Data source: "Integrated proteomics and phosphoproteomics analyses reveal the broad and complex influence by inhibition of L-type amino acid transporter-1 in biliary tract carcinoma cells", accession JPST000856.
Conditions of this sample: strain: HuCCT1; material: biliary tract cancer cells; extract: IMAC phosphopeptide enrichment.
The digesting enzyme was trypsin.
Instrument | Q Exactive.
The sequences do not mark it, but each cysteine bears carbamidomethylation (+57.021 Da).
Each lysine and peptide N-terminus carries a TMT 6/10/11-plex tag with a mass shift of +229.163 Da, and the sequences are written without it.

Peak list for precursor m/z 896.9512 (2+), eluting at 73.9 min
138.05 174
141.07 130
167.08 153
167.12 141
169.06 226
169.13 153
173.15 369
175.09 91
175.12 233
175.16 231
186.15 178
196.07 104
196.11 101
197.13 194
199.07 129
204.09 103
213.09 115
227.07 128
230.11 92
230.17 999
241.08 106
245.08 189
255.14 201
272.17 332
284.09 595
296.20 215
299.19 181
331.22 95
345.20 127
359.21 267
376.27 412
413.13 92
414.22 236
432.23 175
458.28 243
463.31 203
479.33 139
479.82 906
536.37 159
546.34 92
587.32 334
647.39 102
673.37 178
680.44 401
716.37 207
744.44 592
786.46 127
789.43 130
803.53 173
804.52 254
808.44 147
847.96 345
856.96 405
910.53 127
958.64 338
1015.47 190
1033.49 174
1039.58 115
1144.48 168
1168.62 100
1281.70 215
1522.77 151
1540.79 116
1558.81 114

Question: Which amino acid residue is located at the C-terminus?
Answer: The residue is arginine (R).

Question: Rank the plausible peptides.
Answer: S(+79.97)DLEETEPVVIPR, 0.99

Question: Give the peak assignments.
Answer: {"y1": 175.12, "tag ion": 230.17, "y2-NH3": 255.14, "y2": 272.17, "b2-H3PO4": 414.22, "y6": 680.44, "precursor-H3PO4^2": 847.96, "y8": 910.53, "b7-H3PO4": 1015.47, "y9": 1039.58, "y10": 1168.62, "y11": 1281.70}

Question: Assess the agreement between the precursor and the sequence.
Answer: Theoretical m/z 896.9502; mass error +1.1 ppm.